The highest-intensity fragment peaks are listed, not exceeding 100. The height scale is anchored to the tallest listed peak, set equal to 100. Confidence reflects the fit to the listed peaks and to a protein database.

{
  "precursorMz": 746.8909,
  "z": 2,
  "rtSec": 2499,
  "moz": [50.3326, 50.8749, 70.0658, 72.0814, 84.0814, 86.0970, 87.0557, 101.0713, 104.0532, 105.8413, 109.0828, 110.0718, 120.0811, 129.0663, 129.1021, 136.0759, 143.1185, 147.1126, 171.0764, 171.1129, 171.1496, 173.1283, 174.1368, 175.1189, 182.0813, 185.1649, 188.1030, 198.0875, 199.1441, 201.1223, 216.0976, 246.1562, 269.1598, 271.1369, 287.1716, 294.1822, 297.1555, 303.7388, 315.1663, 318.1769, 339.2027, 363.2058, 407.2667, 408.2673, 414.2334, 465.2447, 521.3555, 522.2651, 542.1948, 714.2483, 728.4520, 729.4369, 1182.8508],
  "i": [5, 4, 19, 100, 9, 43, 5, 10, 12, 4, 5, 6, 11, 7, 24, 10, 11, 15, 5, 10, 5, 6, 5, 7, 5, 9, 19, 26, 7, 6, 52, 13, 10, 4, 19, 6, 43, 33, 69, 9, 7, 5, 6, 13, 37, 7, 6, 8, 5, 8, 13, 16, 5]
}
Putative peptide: NTVVIATSNAGFGNK (0.95)
Modifications: none | Monoisotopic mass: 1491.7682 Da | Error: -0.6 ppm | Protein: ATP-binding subunit ClpA (ClpA) (FTRO_0080070, A0A3F3H4L1) | Location: 570-584 | Organism: Fructobacillus tropaeoli | Measured neutral mass: 1491.767 Da | Stretches of unproven order: N1-T2, I5-A10, G13-N14
Fragment annotation: 72.0814 is immonium V, 315.1663 is b3, 216.0976 is b2, 297.1555 is b3-H2O, 86.0970 is immonium L/I, 414.2334 is b4, 198.0875 is b2-H2O, 129.1021 is y1-H2O, 287.1716 is a3, 188.1030 is a2, 147.1126 is y1, 120.0811 is immonium F, 101.0713 is int. AG-CO, 84.0814 is immonium K-NH3, 318.1769 is y3, 522.2651 is y5, 199.1441 is int. VV, 465.2447 is y4, 129.0663 is int. AG, 201.1223 is int. TV, 173.1283 is int. TV-CO, 171.1496 is int. VV-CO, 87.0557 is a1

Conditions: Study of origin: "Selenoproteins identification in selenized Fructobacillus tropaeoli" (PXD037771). This sample is of Fructobacillus tropaeoli origin. The sample: strain: CRL 2034; material: cell-free extract; medium: MRSf; time: 24 h growth; extract: size-exclusion chromatography selenium peak fraction, trypsin digest. The peptides come from proteins digested with trypsin. Acquisition details: instrument Q Exactive HF, fragmentation HCD.